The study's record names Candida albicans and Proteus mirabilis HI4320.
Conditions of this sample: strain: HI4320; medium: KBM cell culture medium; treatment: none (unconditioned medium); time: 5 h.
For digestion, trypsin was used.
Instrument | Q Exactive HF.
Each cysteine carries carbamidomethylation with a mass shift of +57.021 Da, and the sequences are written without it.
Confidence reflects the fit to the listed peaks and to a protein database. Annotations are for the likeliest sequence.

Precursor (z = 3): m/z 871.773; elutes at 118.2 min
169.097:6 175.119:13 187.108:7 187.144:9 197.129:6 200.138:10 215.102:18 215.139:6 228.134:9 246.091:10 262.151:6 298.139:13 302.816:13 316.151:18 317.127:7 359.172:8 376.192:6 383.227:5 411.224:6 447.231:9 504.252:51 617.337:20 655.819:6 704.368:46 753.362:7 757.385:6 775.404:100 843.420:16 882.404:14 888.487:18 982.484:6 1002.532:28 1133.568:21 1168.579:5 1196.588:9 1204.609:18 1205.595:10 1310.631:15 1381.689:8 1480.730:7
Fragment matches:
175.119: y1
262.151: y2
376.192: y3
447.231: y4
504.252: y5
617.337: y6
704.368: y7
775.404: y8
888.487: y9
1002.532: y10
1133.568: y11
1204.609: y12
215.102: b2
316.151: b3
843.420: b7
1196.588: b12
1310.631: b13
655.819: b13 2+
1480.730: b15
298.139: b3-H2O
411.224: b4-H2O
187.108: a2
187.144: int TI-CO
197.129: int TI-H2O
200.138: int NI-CO
215.139: int TI
228.134: int NI
246.091: int MN
317.127: int AMN
359.172: int MNI
Proposed sequence: VDTIEERPGGAANVAMNIASLGANSR
Est. probability: 99%
Lower-ranked matches: none
Formula: C107H181N35O39S; Calculated monoisotopic mass: 2612.2977 Da; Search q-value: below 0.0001; Taxon: Proteus mirabilis; Order not shown by the fragments: V1-D2, I4-R7, P8-A12